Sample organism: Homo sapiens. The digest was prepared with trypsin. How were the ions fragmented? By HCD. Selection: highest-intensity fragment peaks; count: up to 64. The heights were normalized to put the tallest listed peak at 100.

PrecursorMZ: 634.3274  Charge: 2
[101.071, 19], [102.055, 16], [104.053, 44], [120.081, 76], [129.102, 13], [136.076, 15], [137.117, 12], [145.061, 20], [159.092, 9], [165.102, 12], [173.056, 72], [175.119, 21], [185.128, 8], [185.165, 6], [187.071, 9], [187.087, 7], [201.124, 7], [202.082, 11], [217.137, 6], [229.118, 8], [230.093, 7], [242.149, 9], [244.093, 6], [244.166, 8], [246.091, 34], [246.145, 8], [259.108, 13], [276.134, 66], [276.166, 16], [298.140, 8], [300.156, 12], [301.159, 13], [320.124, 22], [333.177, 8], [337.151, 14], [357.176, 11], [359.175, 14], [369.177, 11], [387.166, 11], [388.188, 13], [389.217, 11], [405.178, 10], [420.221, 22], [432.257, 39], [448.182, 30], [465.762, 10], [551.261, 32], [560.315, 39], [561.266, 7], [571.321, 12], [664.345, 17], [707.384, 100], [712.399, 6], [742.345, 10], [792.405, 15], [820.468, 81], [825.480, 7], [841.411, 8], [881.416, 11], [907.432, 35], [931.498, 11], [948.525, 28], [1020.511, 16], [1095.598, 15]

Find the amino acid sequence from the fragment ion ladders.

The precursor ion at m/z 634.3274 carries charge 2+, so its neutral mass is 1266.640 Da.

From a start of water plus a proton (19.018), the y ions read from the C-terminal end:
y1 175.119: +156.101 = R
y2 276.166: +101.047 = T
y? 432.257: +156.091 = a gap that may be R, or G + V (this step gives no order)
y? 560.315: +128.058 = Q
y? 707.384: +147.069 = F
y? 820.468: +113.084 = L/I
y? 948.525: +128.057 = Q
y? 1095.598: +147.073 = F
From the last y ion to the whole peptide (MH+): 172.05 = a gap that may be D + G (this step gives no order)

The b series is read from the N-terminus and starts from a proton (1.007):
b? 173.056: +172.049 = a gap that may be D + G (this step gives no order)
b? 320.124: +147.068 = F
b? 448.182: +128.058 = Q
b? 561.266: +113.084 = L/I

What the steps support is <gap 172.049>FQLFQ<gap 156.091>TR; they leave the rest open. L stands for leucine or isoleucine, which have the same mass.

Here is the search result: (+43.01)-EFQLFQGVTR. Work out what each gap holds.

- (+43.01)-E: calculated 172.048, observed 172.049
- GV: calculated 156.090, observed 156.091
Peptide mass: 1266.636 Da (calculated).

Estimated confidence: confident
Fragment annotation: 707.38 [y6], 820.47 [y7], 120.08 [Imm-F], 173.06 [b1], 276.13 [FQ internal], 560.32 [y5], 432.26 [y4], 448.18 [b3], 948.53 [y8], 320.12 [b2], 175.12 [y1], 145.06 [a1], 101.07 [Imm-Q], 276.17 [y2], 102.06 [Imm-E], 1095.60 [y9], 389.22 [FQL internal], 931.50 [y8-17], 465.76 [y8-18(2+)], 242.15 [QL internal], 561.27 [b4], 201.12 [VT internal]